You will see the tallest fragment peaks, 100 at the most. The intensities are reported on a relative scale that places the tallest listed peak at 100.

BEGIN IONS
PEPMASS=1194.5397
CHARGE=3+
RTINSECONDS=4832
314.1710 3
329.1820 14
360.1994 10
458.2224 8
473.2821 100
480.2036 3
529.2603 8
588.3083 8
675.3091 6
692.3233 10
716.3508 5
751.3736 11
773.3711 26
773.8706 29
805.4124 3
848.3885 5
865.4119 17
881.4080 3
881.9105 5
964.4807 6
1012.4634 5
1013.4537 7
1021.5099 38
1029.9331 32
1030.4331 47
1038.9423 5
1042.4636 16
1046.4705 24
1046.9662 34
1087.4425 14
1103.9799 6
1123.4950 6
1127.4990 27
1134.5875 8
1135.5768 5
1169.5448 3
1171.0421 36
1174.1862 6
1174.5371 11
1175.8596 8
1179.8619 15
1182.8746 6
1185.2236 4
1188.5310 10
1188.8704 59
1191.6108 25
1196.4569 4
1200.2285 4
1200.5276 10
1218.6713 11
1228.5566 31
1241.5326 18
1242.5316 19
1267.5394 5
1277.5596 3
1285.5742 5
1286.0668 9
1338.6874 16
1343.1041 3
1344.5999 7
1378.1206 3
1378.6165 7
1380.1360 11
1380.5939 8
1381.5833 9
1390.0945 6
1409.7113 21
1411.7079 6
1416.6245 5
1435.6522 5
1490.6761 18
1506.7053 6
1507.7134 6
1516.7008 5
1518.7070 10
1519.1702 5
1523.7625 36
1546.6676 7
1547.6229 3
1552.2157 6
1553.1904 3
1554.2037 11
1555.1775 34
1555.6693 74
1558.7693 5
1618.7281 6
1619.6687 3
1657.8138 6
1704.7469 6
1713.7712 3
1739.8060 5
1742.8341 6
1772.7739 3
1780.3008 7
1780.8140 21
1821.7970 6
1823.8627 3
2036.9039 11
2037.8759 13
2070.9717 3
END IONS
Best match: not identified

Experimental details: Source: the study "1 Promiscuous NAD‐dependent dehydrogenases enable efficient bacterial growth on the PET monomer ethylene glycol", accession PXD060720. The sample was sourced from Paracoccus denitrificans SD1. Recorded for this sample: material: cells. enzyme=trypsin. The instrument in this experiment was Orbitrap Exploris 480; ions were fragmented by HCD.